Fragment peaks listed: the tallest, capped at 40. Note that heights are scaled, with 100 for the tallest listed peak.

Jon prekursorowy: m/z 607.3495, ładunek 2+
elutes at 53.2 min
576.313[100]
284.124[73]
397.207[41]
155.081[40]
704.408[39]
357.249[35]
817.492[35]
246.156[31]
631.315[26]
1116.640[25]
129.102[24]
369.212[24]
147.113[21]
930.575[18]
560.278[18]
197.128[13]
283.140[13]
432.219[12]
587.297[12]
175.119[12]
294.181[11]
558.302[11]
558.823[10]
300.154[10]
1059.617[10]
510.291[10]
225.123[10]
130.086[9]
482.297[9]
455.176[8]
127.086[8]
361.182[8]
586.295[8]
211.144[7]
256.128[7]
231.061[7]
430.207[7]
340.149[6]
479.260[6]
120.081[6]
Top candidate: PGEIIKPGQFK
Probability correct: 99%
Mods: none; Calculated mass: 1212.6867 Da; Error: -1.8 ppm; Share of listed intensity explained: 71%; Bond coverage: 9 of 10; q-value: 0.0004; From protein: Uncharacterized protein (Mp_5g00390, A0AAF6BDF6); Protein positions: 307-317; Species: Marchantia polymorpha; Neutral mass: 1212.684 Da; Residues the ladder does not order: G8-Q9
Ion assignments: [(147.113, "y1"), (294.181, "y2"), (479.260, "y4"), (576.313, "y5"), (704.408, "y6"), (817.492, "y7"), (930.575, "y8"), (1059.617, "y9"), (1116.640, "y10"), (558.823, "y10++"), (155.081, "b2"), (284.124, "b3"), (397.207, "b4"), (510.291, "b5"), (129.102, "y1-H2O"), (130.086, "y1-NH3"), (127.086, "a2"), (256.128, "a3"), (369.212, "a4"), (482.297, "a5"), (283.140, "int(PGQ)"), (300.154, "int(GEI)"), (430.207, "int(PGQF)"), (120.081, "imm(F)")]

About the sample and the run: Sample from Marchantia polymorpha. Digestion: trypsin. Fragmentation was carried out by HCD, with Orbitrap Exploris 480 as the instrument.